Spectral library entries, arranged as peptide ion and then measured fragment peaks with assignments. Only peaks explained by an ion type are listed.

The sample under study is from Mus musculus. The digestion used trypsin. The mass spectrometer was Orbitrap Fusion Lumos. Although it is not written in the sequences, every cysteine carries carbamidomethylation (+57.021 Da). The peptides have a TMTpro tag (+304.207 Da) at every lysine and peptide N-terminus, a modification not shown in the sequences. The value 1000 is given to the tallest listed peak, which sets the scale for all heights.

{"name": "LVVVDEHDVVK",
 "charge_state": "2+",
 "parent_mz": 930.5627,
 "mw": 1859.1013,
 "data": [[110.0720,274,"imm. H"],[305.2156,421,"tag ion"],[390.3064,379,"a1"],[418.3006,1000,"b1"],[451.3223,763,"y1"],[489.3764,164,"a2"],[517.3688,999,"b2"],[550.3901,510,"y2"],[606.3343,309,"b8++"],[616.4393,806,"b3"],[649.4619,405,"y3"],[715.5054,278,"b4"],[764.4885,272,"y4"],[830.5394,576,"b5"],[901.5488,221,"y5"],[959.5680,288,"b6"],[1030.5842,266,"y6"],[1145.6146,259,"y7"],[1211.6625,571,"b8"],[1282.7314,191,"a9"],[1310.7496,389,"b9"]]}
Chance of being right: 99%